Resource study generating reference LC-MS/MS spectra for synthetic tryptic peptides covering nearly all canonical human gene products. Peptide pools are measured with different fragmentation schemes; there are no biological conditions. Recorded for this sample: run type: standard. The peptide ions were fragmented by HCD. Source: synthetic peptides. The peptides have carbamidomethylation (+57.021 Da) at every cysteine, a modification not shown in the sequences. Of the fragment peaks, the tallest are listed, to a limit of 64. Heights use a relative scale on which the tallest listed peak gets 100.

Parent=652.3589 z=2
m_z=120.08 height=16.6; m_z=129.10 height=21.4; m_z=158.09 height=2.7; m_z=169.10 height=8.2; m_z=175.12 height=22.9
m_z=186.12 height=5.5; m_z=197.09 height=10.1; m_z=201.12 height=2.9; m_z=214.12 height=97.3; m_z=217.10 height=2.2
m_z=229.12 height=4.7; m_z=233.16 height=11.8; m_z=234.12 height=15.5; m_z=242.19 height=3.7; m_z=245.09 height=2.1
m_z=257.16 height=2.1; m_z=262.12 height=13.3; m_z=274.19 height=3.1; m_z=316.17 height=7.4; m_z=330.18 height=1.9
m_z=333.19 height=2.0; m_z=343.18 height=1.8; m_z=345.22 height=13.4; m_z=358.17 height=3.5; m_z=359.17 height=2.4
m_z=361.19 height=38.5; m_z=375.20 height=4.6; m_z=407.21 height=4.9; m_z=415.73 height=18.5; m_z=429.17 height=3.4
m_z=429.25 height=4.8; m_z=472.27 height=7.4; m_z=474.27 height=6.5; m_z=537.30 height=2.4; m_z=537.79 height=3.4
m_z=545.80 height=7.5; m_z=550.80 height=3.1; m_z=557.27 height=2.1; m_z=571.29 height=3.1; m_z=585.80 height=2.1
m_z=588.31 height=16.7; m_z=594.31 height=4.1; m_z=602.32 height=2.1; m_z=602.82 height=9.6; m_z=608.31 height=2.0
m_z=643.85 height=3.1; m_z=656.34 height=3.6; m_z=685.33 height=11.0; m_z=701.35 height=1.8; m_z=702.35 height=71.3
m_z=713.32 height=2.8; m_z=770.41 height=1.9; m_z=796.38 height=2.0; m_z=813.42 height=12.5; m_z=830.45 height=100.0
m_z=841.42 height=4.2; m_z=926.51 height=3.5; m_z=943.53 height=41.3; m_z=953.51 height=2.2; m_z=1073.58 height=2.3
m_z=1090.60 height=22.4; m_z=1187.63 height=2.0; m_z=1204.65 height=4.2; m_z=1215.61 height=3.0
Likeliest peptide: VNFIKNNEAVR - 0.99
Error: -0.9 ppm
Share of listed intensity explained: 84%
Residues the ladder does not order: none
Assignments:
120.08,immonium F
158.09,y1-NH3
175.12,y1
186.12,a2
197.09,b2-NH3
214.12,b2
234.12,int(NF-CO)
242.19,int(IK)
257.16,y2-NH3
262.12,int(NF)
274.19,y2
333.19,a3
343.18,b3-H2O
345.22,y3
361.19,b3
375.20,int(NFI)
407.21,b7-NH3^2+
415.73,b7^2+
429.17,int(NNEA)
472.27,y8^2+
474.27,b4
545.80,y9^2+
571.29,y5-NH3
588.31,y5
594.31,y10-NH3^2+
602.82,y10^2+
643.85,prec-NH3^2+
685.33,y6-NH3
702.35,y6
813.42,b7-NH3
830.45,b7
926.51,y8-NH3
943.53,y8
1073.58,y9-NH3
1090.60,y9
1204.65,y10